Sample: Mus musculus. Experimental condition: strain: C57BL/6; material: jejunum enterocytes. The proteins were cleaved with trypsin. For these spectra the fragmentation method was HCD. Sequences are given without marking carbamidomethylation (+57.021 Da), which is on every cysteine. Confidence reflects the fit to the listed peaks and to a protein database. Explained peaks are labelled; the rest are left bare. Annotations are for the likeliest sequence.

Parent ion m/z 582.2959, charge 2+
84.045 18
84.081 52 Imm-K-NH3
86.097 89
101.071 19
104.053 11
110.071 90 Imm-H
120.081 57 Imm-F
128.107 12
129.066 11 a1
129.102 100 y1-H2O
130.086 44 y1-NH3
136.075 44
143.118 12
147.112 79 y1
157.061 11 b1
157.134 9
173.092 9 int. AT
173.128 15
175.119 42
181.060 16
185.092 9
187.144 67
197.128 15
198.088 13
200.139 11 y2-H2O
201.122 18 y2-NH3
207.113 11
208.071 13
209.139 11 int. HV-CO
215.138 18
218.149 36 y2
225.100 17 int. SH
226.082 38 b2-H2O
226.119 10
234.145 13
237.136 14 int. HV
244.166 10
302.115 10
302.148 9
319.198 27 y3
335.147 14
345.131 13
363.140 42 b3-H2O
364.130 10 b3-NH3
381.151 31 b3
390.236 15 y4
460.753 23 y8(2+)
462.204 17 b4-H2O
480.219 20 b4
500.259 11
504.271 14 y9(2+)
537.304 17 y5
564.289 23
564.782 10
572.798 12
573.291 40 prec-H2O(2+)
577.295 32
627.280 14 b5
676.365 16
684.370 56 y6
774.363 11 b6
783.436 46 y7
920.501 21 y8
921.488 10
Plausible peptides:
1. [Acetyl]-NSHVFFATAK (0.90)
Mods: acetylation on the N-terminus
Precursor error: +0.1 ppm
Matched intensity: 62%
Cleavages seen: 9 of 9
Protein match: Cadherin-17 (Cdh17, Q9R100)
Position in protein: 303-312
Neutral mass: 1162.577 Da
Order not shown by the fragments: none